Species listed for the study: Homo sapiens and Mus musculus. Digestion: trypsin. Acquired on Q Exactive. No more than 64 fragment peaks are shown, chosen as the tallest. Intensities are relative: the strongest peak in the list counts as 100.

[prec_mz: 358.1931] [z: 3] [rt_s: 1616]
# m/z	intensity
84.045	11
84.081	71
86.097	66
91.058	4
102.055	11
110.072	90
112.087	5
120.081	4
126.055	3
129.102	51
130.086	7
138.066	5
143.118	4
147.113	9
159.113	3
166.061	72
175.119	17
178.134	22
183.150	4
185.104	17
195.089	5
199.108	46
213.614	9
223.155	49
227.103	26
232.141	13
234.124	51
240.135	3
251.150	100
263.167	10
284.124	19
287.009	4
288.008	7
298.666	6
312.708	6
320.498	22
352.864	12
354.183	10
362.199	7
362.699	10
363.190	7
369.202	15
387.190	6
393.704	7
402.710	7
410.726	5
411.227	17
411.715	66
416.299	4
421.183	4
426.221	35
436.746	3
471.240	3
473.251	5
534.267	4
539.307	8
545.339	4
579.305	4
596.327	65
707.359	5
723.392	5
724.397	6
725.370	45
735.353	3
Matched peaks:
| m/z | ion |
|---|---|
| 175.119 | y1 +R |
| 232.141 | y2 +G |
| 369.202 | y3 +H |
| 185.104 | y3(2+) |
| 426.221 | y4 +G |
| 213.614 | y4(2+) |
| 539.307 | y5 +L |
| 596.327 | y6 +G |
| 298.666 | y6(2+) |
| 725.370 | y7 +E |
| 363.190 | y7(2+) |
| 411.715 | y8(2+) +P |
| 320.498 | y9(3+) +H |
| 251.150 | b2 +LH |
| 534.267 | b5 +PEG |
| 579.305 | y6-NH3 |
| 707.359 | y7-H2O |
| 354.183 | y7-H2O(2+) |
| 402.710 | y8-H2O(2+) |
| 471.240 | y9-H2O(2+) |
| 223.155 | a2 |
| 195.089 | int GH |
| 199.108 | int PE-CO |
| 227.103 | int PE |
| 284.124 | int PEG |
| 421.183 | int HPEG |
| 84.045 | imm. E-H2O |
| 86.097 | imm. L/I |
| 102.055 | imm. E |
| 110.072 | imm. H |
| 112.087 | imm. R-NH3 |
Best hit: LHPEGLGHGR [near certain]
Chemical formula: C46H73N17O13 | Precursor mass error: +0.1 ppm | Cleavages seen: 9 of 9 | Observed mass: 1071.557 Da | Order not shown by the fragments: none